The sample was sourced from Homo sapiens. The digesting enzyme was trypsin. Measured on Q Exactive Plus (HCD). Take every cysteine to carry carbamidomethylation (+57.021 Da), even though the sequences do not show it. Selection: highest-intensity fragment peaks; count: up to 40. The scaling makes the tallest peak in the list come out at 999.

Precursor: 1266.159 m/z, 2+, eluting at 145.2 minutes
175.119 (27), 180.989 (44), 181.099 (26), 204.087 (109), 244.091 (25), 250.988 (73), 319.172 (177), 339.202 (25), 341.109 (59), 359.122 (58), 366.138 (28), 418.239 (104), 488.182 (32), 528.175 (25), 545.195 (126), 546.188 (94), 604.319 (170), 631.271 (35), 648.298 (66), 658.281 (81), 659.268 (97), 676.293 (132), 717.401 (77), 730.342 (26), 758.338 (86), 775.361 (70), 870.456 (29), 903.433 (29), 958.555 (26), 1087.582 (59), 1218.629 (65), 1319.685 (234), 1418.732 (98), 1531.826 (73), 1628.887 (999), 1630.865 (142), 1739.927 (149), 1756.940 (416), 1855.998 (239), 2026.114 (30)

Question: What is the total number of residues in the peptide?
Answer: The peptide is 22 residues long.

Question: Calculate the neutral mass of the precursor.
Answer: 2530.303 Da, which is the difference m/z − 1.00728 multiplied by 2.

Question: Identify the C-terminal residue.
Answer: R, that is, arginine.

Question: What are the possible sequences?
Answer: ENDFGLVQPLVTMEQLLWVSGR
Confidence: 99%
Close rivals: n/a

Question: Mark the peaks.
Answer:
y1: 175.12
b2: 244.09
y3: 319.17
int. QPL: 339.20
b3-H2O: 341.11
b3: 359.12
y4: 418.24
b4-H2O: 488.18
b5-H2O: 545.20
b5-NH3: 546.19
y5: 604.32
a6: 648.30
b6-H2O: 658.28
b6-NH3: 659.27
b6: 676.29
y6: 717.40
b7-NH3: 758.34
b7: 775.36
y15-NH3^2: 870.46
b8: 903.43
y8: 958.56
y9: 1087.58
y10: 1218.63
y11: 1319.69
y12: 1418.73
y13: 1531.83
y14: 1628.89
y15-NH3: 1739.93
y15: 1756.94
y16: 1856.00
y18: 2026.11

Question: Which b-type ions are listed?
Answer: b2, b3, b6, b7 and b8.

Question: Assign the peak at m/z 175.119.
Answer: The peak at m/z 175.119 is assigned to y1, which represents the last residue (R), charge 1+.

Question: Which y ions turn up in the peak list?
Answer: y1, y3, y4, y5, y6, y8, y9, y10, y11, y12, y13, y14, y15, y16 and y18.

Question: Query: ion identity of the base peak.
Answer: m/z: 1628.887 | Ion: y14 | Description: the last 14 residues (PLVTMEQLLWVSGR), charge 1+